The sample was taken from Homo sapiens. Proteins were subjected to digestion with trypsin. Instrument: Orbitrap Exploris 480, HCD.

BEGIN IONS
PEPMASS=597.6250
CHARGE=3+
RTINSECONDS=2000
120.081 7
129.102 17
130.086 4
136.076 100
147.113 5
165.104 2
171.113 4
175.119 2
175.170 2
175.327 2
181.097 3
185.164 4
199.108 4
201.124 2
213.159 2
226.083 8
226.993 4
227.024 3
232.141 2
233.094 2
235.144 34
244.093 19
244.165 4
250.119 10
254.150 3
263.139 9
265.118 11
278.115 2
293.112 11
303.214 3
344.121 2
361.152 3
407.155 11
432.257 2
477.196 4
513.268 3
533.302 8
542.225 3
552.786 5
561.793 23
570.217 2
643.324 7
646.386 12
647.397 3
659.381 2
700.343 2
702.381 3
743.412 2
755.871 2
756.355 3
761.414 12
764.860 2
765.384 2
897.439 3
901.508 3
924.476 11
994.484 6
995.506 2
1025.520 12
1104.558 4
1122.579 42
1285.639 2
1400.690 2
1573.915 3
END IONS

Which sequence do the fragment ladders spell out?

Precursor: m/z 597.6250; charge: 3+; neutral mass: 1789.853 Da.

y series read C-terminus first; origin at water plus a proton (19.018):
y1 147.113: +128.095 = K
y2 303.214: +156.101 = R
y3 432.257: +129.043 = E
y4 533.302: +101.045 = T
y5 646.386: +113.084 = L/I
y6 761.414: +115.028 = D
y7 924.476: +163.062 = Y
y8 1025.520: +101.044 = T
y9 1122.579: +97.059 = P
y10 1285.639: +163.060 = Y
Going from the last y ion to the whole peptide (MH+): 505.22 = residues left unassigned

These steps get as far as [505.22]YPTYDLTERK, leaving the gaps open. L stands for leucine or isoleucine, which have the same mass.

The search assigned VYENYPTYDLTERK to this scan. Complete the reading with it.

505.22: VYEN, 505.217 by calculation
The peptide's calculated mass is 1789.852 Da.

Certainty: 0.99
Labelled peaks: 129.102: y1-H2O, 130.086: y1-NH3, 136.076: Y immonium, 147.113: y1, 171.113: int. PT-CO, 181.097: int. PT-H2O, 199.108: int. PT, 226.083: int. EN-H2O, 235.144: a2, 244.093: int. EN, 250.119: int. NY-CO, 263.139: b2, 265.118: int. TY, 278.115: int. NY, 293.112: int. YE, 303.214: y2, 407.155: int. YEN, 432.257: y3, 477.196: int. PTYD, 513.268: y8++, 533.302: y4, 552.786: y9-H2O++, 561.793: y9++, 570.217: int. YENY, 643.324: y10++, 646.386: y5, 700.343: y11++, 743.412: y6-H2O, 755.871: y12-H2O++, 756.355: y12-NH3++, 761.414: y6, 764.860: y12++, 924.476: y7, 1025.520: y8, 1104.558: y9-H2O, 1122.579: y9, 1285.639: y10